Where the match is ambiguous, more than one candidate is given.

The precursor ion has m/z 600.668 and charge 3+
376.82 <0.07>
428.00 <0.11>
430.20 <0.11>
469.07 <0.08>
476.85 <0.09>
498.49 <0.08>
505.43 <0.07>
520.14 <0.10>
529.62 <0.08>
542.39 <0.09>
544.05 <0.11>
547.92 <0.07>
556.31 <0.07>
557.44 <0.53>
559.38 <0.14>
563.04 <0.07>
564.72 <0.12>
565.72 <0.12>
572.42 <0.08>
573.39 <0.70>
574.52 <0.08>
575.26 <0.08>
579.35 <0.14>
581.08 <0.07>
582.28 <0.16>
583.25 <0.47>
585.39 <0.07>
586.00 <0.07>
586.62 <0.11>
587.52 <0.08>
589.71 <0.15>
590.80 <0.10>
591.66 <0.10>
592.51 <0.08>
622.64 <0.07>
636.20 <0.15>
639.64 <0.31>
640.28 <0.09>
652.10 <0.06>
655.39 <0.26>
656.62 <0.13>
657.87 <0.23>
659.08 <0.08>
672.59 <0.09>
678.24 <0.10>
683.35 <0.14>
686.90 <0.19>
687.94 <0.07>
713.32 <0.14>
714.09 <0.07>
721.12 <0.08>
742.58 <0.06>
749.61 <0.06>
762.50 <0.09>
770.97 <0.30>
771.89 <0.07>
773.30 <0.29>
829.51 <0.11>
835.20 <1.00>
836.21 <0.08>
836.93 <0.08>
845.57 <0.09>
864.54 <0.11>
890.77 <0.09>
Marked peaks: 749.61 y(6), 864.54 y(7), 573.39 y(10)^2, 542.39 b(5), 655.39 b(6), 376.82 b(7)^2, 469.07 b(9)^2, 583.25 b(11)^2, 713.32 b(13)^2, 770.97 b(14)^2, 835.20 b(15)^2
Call: [Carbamidomethyl]-GLKEGIPALDNFLDKL, probability 0.55; GLK[Carbamidomethyl]EGIPALDNFLDKL, probability 0.10; GLKE[Carbamidomethyl]GIPALDNFLDKL, probability 0.10
The site of the modification is ambiguous.
Neutral mass: 1798.982 Da

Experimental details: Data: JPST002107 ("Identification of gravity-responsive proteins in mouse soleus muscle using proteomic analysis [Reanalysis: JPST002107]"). Taxonomy: Mus musculus. Conditions of this sample: strain: C57BL/6J; material: soleus muscle; treatment: hypergravity. Cleaved with trypsin. What were the spectra measured on? LTQ Orbitrap Elite. Fragment masses are of low resolution, good to about 0.5 m/z.